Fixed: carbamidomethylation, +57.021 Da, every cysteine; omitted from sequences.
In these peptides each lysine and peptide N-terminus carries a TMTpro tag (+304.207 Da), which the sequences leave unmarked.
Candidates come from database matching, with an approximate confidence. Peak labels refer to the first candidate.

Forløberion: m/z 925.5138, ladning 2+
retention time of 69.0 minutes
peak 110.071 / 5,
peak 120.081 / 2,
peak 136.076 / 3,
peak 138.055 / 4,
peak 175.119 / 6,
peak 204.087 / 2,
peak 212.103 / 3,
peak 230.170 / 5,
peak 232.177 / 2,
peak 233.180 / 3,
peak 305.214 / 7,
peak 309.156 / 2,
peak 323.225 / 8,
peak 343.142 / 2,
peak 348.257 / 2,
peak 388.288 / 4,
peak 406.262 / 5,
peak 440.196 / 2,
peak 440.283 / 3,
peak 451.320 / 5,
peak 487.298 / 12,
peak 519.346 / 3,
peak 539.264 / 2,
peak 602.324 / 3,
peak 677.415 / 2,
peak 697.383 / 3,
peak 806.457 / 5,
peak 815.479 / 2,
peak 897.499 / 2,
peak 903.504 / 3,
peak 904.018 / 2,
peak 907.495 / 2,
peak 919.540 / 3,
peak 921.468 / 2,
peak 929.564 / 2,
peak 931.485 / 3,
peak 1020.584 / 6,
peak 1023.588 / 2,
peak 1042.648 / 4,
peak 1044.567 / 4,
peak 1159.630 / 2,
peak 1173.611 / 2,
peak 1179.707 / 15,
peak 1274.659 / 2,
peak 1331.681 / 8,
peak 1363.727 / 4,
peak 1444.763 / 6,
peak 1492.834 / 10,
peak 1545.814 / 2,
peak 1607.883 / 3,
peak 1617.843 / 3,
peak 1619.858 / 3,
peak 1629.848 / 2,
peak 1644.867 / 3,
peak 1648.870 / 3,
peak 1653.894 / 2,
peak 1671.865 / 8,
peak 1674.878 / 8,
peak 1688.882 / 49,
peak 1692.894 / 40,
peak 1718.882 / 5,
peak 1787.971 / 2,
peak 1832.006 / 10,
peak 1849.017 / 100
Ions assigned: 175.12 y1+ +R | 487.30 y4+ +QLA | 602.32 y5+ +D | 931.49 y8+ +TVE | 1044.57 y9+ +I | 1173.61 y10+ +E | 1274.66 y11+ +T | 1331.68 y12+ +G | 1444.76 y13+ +L | 406.26 b1+ +T | 519.35 b2+ +L | 677.42 b4+ +GT | 806.46 b5+ +E | 919.54 b6+ +I | 1020.58 b7+ +T | 1363.73 b10+ +VED | 305.21 intact tag
Assignment: TLGTEITVEDQLAR, probability 99%
Monoisotopic mass: 1849.0117 Da; Bond coverage: 10 of 13; Residues whose order the peaks leave open: V8-E9, Q11-A13

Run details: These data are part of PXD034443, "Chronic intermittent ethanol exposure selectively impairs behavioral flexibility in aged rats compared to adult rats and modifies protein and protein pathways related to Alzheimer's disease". The sample comes from Rattus norvegicus. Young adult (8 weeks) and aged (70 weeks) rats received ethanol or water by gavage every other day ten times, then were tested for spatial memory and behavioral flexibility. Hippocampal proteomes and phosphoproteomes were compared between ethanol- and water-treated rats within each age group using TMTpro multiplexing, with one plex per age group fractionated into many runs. Sample conditions: material: hippocampus; time: aged (70 weeks old at start); tmt mix: ethanol gavage and water gavage rats; fraction: 17. The protein sample was treated with trypsin for digestion. Instrument: Q Exactive HF.